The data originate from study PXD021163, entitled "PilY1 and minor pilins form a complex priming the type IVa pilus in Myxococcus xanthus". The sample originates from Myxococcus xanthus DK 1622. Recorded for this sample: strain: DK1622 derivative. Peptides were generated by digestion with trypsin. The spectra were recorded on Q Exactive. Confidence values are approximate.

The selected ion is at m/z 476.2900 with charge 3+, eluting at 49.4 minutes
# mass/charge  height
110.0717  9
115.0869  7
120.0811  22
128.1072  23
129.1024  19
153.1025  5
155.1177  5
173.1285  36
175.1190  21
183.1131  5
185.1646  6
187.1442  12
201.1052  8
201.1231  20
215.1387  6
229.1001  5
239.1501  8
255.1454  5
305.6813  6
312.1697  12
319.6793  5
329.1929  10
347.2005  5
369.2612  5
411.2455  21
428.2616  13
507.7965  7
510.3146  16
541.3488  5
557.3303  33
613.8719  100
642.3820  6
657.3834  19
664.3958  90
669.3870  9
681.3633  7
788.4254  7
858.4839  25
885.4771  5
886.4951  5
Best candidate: VTIVRPGYIVGPR (confidence 99%)
Formula: C66H111N19O16 | Precursor error: +1.8 ppm | Share of listed intensity explained: 64% | Backbone bonds with an ion: 9 of 12 | Measured neutral mass: 1425.848 Da
Ion assignments: 173.1285 = a2, 175.1190 = y1, 183.1131 = b2-H2O, 187.1442 = int(TI-CO), 201.1231 = b2, 215.1387 = int(TI), 255.1454 = y2-NH3, 312.1697 = y3-NH3, 329.1929 = y3, 369.2612 = int(IVR), 428.2616 = y4, 507.7965 = y9^2, 541.3488 = y5, 557.3303 = y10^2, 613.8719 = y11^2, 664.3958 = y12^2, 858.4839 = y8